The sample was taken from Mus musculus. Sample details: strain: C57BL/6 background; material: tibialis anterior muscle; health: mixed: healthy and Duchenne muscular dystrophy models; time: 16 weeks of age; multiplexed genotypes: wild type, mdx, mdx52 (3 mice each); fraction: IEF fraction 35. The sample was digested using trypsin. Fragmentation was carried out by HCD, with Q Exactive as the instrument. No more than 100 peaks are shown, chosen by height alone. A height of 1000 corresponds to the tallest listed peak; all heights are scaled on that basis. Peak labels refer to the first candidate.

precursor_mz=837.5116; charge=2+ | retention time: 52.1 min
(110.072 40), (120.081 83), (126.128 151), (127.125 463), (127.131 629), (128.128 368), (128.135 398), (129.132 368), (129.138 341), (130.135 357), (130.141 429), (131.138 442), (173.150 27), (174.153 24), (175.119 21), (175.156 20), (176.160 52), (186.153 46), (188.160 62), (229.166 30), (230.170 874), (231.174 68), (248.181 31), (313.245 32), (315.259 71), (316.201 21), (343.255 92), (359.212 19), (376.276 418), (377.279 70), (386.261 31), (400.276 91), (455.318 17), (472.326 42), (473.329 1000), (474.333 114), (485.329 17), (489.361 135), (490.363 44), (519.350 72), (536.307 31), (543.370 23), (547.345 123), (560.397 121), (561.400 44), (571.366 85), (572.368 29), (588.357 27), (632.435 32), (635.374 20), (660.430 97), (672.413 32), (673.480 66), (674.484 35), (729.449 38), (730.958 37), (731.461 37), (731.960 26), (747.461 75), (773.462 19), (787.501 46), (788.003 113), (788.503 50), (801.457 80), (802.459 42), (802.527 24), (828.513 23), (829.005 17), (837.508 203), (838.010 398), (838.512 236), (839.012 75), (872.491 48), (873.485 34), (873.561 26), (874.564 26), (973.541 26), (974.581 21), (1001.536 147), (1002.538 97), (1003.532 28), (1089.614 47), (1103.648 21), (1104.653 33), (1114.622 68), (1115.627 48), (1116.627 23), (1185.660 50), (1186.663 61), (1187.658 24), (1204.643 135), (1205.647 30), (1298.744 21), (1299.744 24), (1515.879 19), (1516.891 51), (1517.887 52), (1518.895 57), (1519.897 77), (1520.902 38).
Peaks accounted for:
y1	376.276
y2	489.361
y3	560.397
y4	673.480
y5	802.527
y6	873.561
y8	1103.648
b1	343.255
b2	571.366
b3	672.413
b4	801.457
b5	872.491
b6	1001.536
b7	1114.622
b8	1185.660
b9	1298.744
a1	315.259
a2	543.370
a4	773.462
a6	973.541
prec 2+	837.508
cleaved tag	230.170
reporter ion	126.128
reporter ion	127.125
reporter ion	127.131
reporter ion	128.128
reporter ion	128.135
reporter ion	129.132
reporter ion	129.138
reporter ion	130.135
reporter ion	130.141
reporter ion	131.138
cleaved tag M+1	231.174
y1 M+1	377.279
y2 M+1	490.363
y3 M+1	561.400
b2 M+1	572.368
y4 M+1	674.484
b4 M+1	802.459
prec 2+ M+1	838.010
prec 2+ M+2	838.512
prec 2+ M+3	839.012
y6 M+1	874.564
b6 M+1	1002.538
b6 M+2	1003.532
b7 M+1	1115.627
b7 M+2	1116.627
b8 M+1	1186.663
b8 M+2	1187.658
b9 M+1	1299.744
Candidate peptides:
1) (tmt)-LK(succ)TEAEIALK(tmt) (fairly high)
Formula: C70[13C]8H134N14[15N]2O23
Calculated monoisotopic mass: 1673.0017 Da
Error: +4.2 ppm
Share of listed intensity explained: 71%
Backbone bonds with an ion: 9 of 9
From protein: Plectin (Plec, Q9QXS1)
Location: 1993-2002
Organism: Mus musculus
Measured neutral mass: 1673.009 Da
Order not shown by the fragments: none